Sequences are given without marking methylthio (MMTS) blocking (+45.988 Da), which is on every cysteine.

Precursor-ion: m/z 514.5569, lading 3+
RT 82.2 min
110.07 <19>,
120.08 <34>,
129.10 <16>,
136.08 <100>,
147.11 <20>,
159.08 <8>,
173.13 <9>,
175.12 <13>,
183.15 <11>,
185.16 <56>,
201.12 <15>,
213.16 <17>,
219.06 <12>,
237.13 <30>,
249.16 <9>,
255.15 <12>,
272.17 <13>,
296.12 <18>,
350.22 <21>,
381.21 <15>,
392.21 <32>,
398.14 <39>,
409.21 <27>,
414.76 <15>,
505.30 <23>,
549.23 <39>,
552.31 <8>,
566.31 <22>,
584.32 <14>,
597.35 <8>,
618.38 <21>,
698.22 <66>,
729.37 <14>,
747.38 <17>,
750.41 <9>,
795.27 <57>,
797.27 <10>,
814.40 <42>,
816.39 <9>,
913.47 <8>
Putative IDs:
- VHLFSYPCCQPR (confidence 99%)
PTMs: only the fixed ones; Theoretical neutral mass: 1540.6448 Da; Backbone bonds with an ion: 8 of 11; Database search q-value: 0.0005; Protein match: Echinoderm microtubule-associated protein-like 2 (Eml2, Q6P6T4); Position in protein: 597-608; Precursor neutral mass: 1540.649 Da; Order not fixed by the main ion series: V1-H2, F4-S5, C9-Q10
Labelled peaks: 110.07 = Imm-H | 120.08 = Imm-F | 136.08 = Imm-Y | 175.12 = y(1) | 237.13 = b(2) | 255.15 = y(2)-17 | 272.17 = y(2) | 350.22 = b(3) | 398.14 = y(6)^2 | 549.23 = y(4) | 566.31 = b(5)-18 | 584.32 = b(5) | 698.22 = y(5) | 729.37 = b(6)-18 | 747.38 = b(6) | 795.27 = y(6)

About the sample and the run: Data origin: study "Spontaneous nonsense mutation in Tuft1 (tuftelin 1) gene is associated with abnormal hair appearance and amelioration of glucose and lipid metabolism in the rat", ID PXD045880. Species sampled: Rattus norvegicus. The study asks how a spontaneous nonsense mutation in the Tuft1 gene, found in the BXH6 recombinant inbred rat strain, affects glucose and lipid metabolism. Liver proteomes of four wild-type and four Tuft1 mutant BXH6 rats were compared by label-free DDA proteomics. Liver powder solubilised in 1% SDS, reduced with TCEP, alkylated with MMTS, SP4 cleanup, Lys-C/trypsin digestion, C18 desalting; 50 cm C18 nanoLC, 120 min gradient, Orbitrap Exploris 480 DDA with FAIMS (-40/-60 V). The sample: strain: BXH6 recombinant inbred; material: liver; genotype: wild type. Protein digestion was performed with trypsin. Tandem mass spectra were obtained on Orbitrap Exploris 480 by means of HCD fragmentation.